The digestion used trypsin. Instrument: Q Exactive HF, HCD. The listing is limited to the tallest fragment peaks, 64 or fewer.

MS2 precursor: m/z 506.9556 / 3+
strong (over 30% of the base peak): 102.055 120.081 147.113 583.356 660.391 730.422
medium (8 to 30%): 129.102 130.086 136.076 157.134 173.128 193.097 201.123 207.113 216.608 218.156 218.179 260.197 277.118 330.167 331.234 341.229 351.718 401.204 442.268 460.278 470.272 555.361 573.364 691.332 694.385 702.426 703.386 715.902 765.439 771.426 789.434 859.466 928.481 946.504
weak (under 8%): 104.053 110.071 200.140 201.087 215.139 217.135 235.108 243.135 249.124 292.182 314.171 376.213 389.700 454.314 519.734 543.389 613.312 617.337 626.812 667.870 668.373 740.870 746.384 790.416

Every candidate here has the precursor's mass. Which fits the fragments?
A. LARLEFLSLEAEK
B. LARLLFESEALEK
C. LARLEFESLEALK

C, sequence LARLEFESLEALK. How many b and y ions does each candidate match? 9 for A, 6 for B and 16 for C.

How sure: firm, 99%
Explained peaks: 120.081 is imm. F, 583.356 is b5, 660.391 is y6, 147.113 is y1, 102.055 is imm. E, 730.422 is b6, 129.102 is y1-H2O, 460.278 is y4, 260.197 is y2, 331.234 is y3, 703.386 is y12²⁺, 130.086 is y1-NH3, 573.364 is y5, 789.434 is y7, 173.128 is SL-CO internal, 555.361 is a5, 401.204 is SLEA internal, 201.123 is SL internal, 859.466 is b7, 442.268 is y4-H2O, 341.229 is b3, 771.426 is y7-H2O, 694.385 is y12-H2O²⁺, 330.167 is ESL internal, 702.426 is a6, 946.504 is b8, 470.272 is ARLE internal, 277.118 is EF internal, 928.481 is b8-H2O, 157.134 is a2, 314.171 is LEA internal, 243.135 is LE internal, 249.124 is EF-CO internal, 215.139 is LE-CO internal, 292.182 is b5²⁺, 668.373 is y11²⁺ iso1, 667.870 is y11²⁺, 201.087 is EA internal, 454.314 is b4